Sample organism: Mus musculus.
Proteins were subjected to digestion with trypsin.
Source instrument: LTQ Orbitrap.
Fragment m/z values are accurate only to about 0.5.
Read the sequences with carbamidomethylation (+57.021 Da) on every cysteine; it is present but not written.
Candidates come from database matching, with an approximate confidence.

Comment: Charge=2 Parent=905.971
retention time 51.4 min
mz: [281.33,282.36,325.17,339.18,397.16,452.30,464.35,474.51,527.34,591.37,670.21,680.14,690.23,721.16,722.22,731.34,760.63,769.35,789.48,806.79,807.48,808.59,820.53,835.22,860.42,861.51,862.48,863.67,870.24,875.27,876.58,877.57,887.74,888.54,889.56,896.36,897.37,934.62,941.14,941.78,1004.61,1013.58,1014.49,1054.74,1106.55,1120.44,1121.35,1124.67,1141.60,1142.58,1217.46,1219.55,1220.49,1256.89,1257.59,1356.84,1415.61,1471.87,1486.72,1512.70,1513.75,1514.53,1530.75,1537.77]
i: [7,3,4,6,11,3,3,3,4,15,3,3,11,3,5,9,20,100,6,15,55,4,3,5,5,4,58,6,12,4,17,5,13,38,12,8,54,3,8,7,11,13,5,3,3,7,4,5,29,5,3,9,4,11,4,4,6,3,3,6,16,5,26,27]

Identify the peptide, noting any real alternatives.
1. CIPALDSLK(+6)PANEDQK(+6) - firm, 99%

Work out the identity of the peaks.
| m/z | ion |
|---|---|
| 769.35 | y14++ |
| 807.48 | y7 |
| 897.37 | prec-H2O++ |
| 1141.60 | y10 |
| 1537.77 | y14 |
| 1530.75 | b14 |
| 760.63 | y14-H2O++ |
| 1513.75 | b14-NH3 |
| 870.24 | b8 |
| 1256.89 | y11 |
| 1004.61 | b9 |
| 281.33 | y2 |
| 1415.61 | b13 |
| 1512.70 | b14-H2O |
| 789.48 | y7-H2O |
| 1142.58 | y10 13C |
| 1124.67 | y10-NH3 |
| 527.34 | a5 |
| 808.59 | y7 13C |
| 1054.74 | y9 |
| 670.21 | b6 |
| 721.16 | y13++ |

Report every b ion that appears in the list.
b6, b8, b9, b13 and b14.

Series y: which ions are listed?
y2, y7, y9, y10, y11, y13 and y14.